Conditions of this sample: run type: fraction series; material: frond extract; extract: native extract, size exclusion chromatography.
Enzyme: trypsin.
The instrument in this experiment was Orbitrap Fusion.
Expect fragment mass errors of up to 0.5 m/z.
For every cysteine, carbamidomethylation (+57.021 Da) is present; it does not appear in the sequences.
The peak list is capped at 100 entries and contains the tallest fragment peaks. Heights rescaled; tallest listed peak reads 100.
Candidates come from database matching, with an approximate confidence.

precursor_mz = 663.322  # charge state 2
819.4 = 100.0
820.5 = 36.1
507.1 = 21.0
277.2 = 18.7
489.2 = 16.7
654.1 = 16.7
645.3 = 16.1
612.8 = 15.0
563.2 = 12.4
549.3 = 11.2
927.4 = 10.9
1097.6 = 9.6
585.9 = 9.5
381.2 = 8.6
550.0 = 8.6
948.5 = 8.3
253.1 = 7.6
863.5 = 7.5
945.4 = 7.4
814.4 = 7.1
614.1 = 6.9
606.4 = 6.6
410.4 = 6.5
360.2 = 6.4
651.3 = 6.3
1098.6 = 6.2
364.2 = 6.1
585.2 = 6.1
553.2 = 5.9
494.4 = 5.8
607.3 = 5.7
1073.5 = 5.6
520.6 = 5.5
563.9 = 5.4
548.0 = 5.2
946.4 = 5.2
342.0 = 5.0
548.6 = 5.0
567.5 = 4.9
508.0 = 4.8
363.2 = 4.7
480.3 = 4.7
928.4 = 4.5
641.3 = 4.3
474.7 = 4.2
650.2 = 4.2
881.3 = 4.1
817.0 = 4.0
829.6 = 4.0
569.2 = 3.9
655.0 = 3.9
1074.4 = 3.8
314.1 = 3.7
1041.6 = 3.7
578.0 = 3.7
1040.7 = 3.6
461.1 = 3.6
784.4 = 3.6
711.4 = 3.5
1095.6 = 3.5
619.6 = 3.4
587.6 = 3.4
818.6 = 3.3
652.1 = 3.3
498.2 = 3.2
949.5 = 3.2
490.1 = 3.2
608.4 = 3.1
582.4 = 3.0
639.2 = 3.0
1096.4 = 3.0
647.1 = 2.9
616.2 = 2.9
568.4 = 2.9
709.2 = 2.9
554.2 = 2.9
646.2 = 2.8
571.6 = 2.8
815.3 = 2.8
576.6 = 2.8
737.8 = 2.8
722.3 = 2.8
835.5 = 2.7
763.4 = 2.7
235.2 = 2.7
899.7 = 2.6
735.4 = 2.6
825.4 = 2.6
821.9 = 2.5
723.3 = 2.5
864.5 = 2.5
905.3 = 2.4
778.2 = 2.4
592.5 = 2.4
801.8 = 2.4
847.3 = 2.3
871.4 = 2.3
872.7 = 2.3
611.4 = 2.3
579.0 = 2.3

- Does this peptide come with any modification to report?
  The answer is no.

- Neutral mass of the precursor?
  From (m/z − 1.00728) × 2 we get 1324.629 Da.

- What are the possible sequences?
  ETFEPDLLQPH - near certain

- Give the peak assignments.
  819.4 -> y_7+ | 820.5 -> y_7+ iso1 | 507.1 -> b_4+ | 489.2 -> b_4-H2O+ | 654.1 -> precursor-H2O++ | 927.4 -> b_8-H2O+ | 381.2 -> y_3+ | 948.5 -> y_8+ | 253.1 -> y_2+ | 945.4 -> b_8+ | 814.4 -> b_7-H2O+ | 360.2 -> b_3-H2O+ | 364.2 -> y_3-NH3+ | 1073.5 -> b_9+ | 946.4 -> b_8+ iso1 | 508.0 -> b_4+ iso1 | 928.4 -> b_8-H2O+ iso1 | 1074.4 -> b_9+ iso1 | 1095.6 -> y_9+ | 949.5 -> y_8+ iso1 | 490.1 -> b_4-H2O+ iso1 | 1096.4 -> y_9+ iso1 | 815.3 -> b_7-H2O+ iso1 | 722.3 -> y_6+